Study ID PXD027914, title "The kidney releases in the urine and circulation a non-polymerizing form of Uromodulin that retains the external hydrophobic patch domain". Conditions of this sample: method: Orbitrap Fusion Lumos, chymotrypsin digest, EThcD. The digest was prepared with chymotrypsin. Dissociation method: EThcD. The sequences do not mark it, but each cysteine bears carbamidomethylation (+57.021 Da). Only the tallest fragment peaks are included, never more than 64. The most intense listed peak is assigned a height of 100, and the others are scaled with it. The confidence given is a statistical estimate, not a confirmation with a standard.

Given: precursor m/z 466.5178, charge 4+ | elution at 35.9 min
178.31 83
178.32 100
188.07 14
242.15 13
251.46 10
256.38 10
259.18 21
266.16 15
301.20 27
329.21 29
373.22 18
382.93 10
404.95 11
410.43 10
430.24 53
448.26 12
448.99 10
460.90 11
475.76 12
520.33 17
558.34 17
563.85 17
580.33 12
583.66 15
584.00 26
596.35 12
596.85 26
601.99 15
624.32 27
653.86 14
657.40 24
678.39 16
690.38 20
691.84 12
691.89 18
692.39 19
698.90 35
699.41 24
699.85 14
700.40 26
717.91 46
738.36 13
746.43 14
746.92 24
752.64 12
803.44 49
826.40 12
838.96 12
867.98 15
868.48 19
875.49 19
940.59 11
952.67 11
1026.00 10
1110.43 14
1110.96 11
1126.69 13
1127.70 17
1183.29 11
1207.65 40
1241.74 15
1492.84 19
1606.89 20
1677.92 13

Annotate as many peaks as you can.
y18(3+) 584.00, z6 624.32, z7 +N 738.36, z12 1207.65, z13(2+) +V 653.86, z14(2+) +K 717.91, z15(2+) +G 746.43, z16(2+) +N 803.44, z17(2+) +A 838.96, b3 +LGA 242.15, c3 +LGA 259.18, c4 +N 373.22, c5 +G 430.24, c6 +K 558.34, c7 +V 657.40, c7(2+) 329.21, c10 +AVI 940.59, c11(2+) +V 520.33, c12 +S 1126.69, c12(2+) 563.85, c14(2+) +ND 678.39, c15 +H 1492.84, c15(2+) 746.92, c18(3+) +AGK 583.66, z16+H 1606.89, c12+i 1127.70

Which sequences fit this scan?
- LGANGKVAVIVSNDHAGKL: 99%